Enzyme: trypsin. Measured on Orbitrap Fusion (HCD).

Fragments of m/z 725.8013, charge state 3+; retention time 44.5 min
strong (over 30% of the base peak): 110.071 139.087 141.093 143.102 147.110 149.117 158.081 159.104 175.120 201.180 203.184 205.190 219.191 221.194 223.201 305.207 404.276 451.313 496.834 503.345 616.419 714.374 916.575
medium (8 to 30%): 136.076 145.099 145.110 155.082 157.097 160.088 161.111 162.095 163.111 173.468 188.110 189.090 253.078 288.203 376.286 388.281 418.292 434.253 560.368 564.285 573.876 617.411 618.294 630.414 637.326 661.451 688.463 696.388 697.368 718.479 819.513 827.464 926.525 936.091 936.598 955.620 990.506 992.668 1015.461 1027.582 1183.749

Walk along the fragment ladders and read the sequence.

The neutral mass of the precursor (m/z 725.8013, 3+) is 2174.382 Da.

y series, C-terminal end first, starting from the mass of water plus a proton (19.018):
y1 451.313: +432.295 = K(+304.21)
y3 661.451: +210.138 = possibly L/I + P (order not shown)
y4 718.479: +57.028 = G
y5 819.513: +101.034 = T
y6 916.575: +97.062 = P
y 1183.749: +267.174 = a gap of unknown composition
Last y ion to whole peptide (MH+): 991.64 = a gap of unknown composition

Start at 1.007 (a proton) and follow the b series from the N-terminus:
b1 404.276: +403.269 = V with the terminal +304.21
b2 503.345: +99.069 = V
b3 560.368: +57.023 = G
b4 992.668: +432.300 = K(+304.21)

Result: (+304.21)-VVGK(+304.21)<gap 267.174>PTG<gap 210.138>K(+304.21), incomplete where a mass is shown.

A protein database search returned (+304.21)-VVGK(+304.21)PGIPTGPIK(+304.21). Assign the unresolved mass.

267.174: PGI, 267.158 by calculation
210.138: PI, 210.137 by calculation
Whole peptide: calculated 2174.392 Da, measured 2174.382.

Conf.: very strong
Assignments: 451.313 (y1); 661.451 (y3); 718.479 (y4); 819.513 (y5); 916.575 (y6); 1183.749 (y9); 404.276 (b1); 503.345 (b2); 560.368 (b3); 992.668 (b4); 496.834 (b4(2+)); 573.876 (b6(2+)); 630.414 (b7(2+)); 376.286 (a1)